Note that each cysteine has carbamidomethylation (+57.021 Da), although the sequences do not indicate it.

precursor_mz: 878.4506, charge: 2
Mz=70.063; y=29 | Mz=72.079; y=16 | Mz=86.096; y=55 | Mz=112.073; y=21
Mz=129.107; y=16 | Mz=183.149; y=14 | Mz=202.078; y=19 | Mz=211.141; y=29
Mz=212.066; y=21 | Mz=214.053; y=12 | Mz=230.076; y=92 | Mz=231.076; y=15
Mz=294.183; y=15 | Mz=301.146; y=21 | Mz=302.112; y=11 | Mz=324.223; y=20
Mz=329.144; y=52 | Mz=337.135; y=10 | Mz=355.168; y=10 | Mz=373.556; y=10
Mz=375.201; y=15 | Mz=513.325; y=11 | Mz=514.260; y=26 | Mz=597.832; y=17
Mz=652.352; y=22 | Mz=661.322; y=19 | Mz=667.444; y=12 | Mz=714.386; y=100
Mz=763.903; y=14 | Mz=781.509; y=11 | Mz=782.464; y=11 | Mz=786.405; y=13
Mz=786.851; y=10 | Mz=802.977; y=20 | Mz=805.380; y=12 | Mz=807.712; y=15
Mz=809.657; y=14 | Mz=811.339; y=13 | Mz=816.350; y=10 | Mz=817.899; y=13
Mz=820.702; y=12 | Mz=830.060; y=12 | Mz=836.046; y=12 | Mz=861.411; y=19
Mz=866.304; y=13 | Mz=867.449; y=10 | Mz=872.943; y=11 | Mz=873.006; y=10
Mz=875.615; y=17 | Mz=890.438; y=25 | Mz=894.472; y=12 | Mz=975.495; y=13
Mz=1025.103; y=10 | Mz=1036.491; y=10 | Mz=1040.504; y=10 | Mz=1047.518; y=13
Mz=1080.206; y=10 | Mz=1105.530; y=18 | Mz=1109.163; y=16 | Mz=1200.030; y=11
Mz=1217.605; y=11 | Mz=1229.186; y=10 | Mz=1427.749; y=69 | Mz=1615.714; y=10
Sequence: DNVPLIDVTQFGYFK
Reliability: 0.99
Modifications: none
Calculated mass: 1754.8879 Da
Error: -0.7 ppm
Matched intensity: 50%
From protein: Large ribosomal subunit protein uL15/eL18 domain-containing protein (L484_000089, W9RTX6)
Position in protein: 93-107
Order taken from the database: D1-N2, P4-L5, I6-V8, T9-Q10, G12-Y13, F14-K15
Annotation:
* 70.063 = immonium P
* 72.079 = immonium V
* 86.096 = immonium L/I
* 183.149 = internal PL-CO
* 211.141 = internal PL
* 212.066 = b2-H2O
* 230.076 = b2
* 294.183 = y2
* 301.146 = a3
* 329.144 = b3
* 514.260 = y4
* 661.322 = y5
* 714.386 = y12(2+)
* 763.903 = y13(2+)
* 890.438 = y7
* 1217.605 = y10
* 1427.749 = y12

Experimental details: Sampled organism(s): Morus alba. Sample conditions: material: suspension culture cells; extract: total protein, phenol extraction, tryptic digest. Protease for the digest: trypsin. MS instrument: 6550 iFunnel Q-TOF LC/MS | fragmentation: CID.